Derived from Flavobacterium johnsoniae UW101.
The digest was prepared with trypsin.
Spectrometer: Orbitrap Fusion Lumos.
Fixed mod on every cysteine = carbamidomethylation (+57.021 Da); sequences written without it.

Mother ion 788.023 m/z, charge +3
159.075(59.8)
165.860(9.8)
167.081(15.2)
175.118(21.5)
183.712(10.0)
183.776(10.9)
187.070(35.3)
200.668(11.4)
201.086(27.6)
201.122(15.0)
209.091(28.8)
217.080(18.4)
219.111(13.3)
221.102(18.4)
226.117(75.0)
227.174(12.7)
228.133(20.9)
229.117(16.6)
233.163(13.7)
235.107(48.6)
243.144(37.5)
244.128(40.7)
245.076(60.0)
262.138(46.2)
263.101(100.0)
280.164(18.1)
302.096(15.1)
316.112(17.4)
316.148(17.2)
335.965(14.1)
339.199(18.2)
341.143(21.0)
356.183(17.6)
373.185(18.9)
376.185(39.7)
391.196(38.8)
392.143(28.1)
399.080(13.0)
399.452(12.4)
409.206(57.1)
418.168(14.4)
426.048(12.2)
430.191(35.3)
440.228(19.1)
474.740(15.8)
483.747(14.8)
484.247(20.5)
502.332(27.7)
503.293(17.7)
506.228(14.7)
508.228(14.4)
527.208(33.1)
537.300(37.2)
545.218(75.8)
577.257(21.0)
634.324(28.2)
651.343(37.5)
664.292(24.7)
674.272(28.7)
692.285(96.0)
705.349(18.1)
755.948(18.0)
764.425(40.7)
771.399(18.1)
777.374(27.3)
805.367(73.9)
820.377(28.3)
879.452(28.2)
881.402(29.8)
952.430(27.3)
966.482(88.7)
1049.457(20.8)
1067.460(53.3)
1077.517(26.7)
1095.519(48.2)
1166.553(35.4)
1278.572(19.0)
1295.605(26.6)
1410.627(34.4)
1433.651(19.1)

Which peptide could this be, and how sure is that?
DADKDFIFDEAESDLNKFDK, near certain, 99%

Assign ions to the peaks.
159.075  a2
187.070  b2
201.086  int. EA
201.122  int. DL-28
217.080  int. ES
228.133  int. LN
229.117  int. DL
235.107  int. DF-28
243.144  int. NK
244.128  y2-18
245.076  int. DE
262.138  y2
263.101  int. DF
302.096  b3
316.112  int. DEA
316.148  int. SDL
376.185  int. DFI
391.196  y3-18
392.143  int. FDE
409.206  y3
430.191  b4
440.228  y7^2
474.740  y8-18^2
483.747  y8^2
503.293  int. LNKF
527.208  b5-18
537.300  y4
545.218  b5
651.343  y5
664.292  a6
674.272  b6-18
692.285  b6
764.425  y6
777.374  a7
805.367  b7
879.452  y7
952.430  b8
966.482  y8
1049.457  b9-18
1067.460  b9
1077.517  y9-18
1095.519  y9
1166.553  y10
1278.572  y11-17
1295.605  y11
1410.627  y12

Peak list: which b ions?
b2, b3, b4, b5, b6, b7, b8 and b9.

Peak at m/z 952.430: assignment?
The ion b8 accounts for m/z 952.430: the first 8 residues (DADKDFIF), charge 1+.

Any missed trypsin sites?
Yes; the enzyme missed 2, after K4 and K17.

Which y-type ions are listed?
y2, y3, y4, y5, y6, y7, y8, y9, y10, y11 and y12.